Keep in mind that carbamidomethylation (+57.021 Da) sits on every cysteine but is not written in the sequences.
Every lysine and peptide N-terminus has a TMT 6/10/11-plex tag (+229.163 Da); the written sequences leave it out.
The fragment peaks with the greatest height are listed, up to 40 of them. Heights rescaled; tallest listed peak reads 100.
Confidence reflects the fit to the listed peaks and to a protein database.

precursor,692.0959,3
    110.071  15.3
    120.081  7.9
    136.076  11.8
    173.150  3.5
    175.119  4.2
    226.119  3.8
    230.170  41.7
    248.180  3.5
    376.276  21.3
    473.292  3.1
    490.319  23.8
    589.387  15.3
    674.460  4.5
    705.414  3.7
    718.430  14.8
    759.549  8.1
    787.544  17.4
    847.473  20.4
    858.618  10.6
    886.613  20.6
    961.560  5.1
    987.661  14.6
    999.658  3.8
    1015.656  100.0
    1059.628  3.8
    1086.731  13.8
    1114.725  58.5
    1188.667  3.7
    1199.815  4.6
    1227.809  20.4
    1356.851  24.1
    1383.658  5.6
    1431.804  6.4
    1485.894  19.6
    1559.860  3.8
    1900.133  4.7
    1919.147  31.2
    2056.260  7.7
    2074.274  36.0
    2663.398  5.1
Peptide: SKLVEVIEEVNK
Reliability: 99%
Competing matches: -
Mods: only the fixed ones | Calculated monoisotopic mass: 2073.2654 Da | Protein: Shootin-1 (SHTN1, A0MZ66) | Organism: Homo sapiens | Neutral mass: 2073.266 Da | Order not fixed by the main ion series: S1-K2
Ion assignments: 376.276 [y_1] | 490.319 [y_2] | 589.387 [y_3] | 718.430 [y_4] | 847.473 [y_5] | 1059.628 [y_7] | 1188.667 [y_8] | 674.460 [b_2] | 787.544 [b_3] | 886.613 [b_4] | 1015.656 [b_5] | 1114.725 [b_6] | 1227.809 [b_7] | 1356.851 [b_8] | 1485.894 [b_9] | 473.292 [y_2-NH3] | 759.549 [a_3] | 858.618 [a_4] | 987.661 [a_5] | 1086.731 [a_6] | 1199.815 [a_7] | 2074.274 [precursor] | 230.170 [cleaved tag]

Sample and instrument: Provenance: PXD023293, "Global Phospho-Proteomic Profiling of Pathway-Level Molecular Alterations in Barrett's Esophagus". The sample under study is from Homo sapiens. The peptides result from digestion with trypsin. Measurements were performed with Q Exactive HF-X as the instrument. Where isotope peaks gave a fragment's charge, it was converted to its singly charged m/z.